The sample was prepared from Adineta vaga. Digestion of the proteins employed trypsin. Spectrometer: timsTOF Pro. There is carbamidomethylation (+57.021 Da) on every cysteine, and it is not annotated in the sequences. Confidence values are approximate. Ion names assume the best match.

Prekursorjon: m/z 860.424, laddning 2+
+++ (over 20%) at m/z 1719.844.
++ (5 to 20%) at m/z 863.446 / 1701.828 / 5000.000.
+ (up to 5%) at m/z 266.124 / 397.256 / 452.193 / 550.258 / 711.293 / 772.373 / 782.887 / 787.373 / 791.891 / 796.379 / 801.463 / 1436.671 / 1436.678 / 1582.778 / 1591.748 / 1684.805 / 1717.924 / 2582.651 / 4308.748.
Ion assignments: 397.256: y3; 801.463: y6; 1582.778: y13; 791.891: y13^2; 266.124: b2; 452.193: b4; 711.293: b6; 1436.671: b12; 787.373: b13^2; 782.887: y13-H2O^2; 1719.844: precursor
ID: HQADVCHAYQILHK
Estimated probability: 90%
PTMs: only the fixed ones
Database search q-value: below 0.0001